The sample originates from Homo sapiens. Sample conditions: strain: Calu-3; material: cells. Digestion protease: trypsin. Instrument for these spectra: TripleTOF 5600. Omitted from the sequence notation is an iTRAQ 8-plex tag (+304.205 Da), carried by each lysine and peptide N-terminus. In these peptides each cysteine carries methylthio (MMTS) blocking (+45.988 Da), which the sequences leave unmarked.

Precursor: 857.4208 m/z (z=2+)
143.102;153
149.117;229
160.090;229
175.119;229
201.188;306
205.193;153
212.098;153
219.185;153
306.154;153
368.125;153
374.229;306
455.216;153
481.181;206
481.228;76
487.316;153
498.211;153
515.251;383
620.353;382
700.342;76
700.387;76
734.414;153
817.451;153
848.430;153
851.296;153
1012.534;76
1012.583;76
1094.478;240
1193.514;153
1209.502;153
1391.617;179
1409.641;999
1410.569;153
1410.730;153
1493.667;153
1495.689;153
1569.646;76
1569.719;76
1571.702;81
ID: SLDNNYSTPNER
P(correct): 90%
Chemical formula: C64[13C]7H112N21[15N]O27
Calculated mass: 1712.8272 Da
Bonds covered: 5 of 11
Protein match: Catenin delta-1 (CTNND1, O60716)
Position in protein: 899-910
Order taken from the database: S1-L2, Y6-T8, P9-E11
Peaks accounted for:
  175.119 y1
  515.251 y4
  1094.478 y9
  1209.502 y10
  620.353 b3
  848.430 b5
  487.316 b2-H2O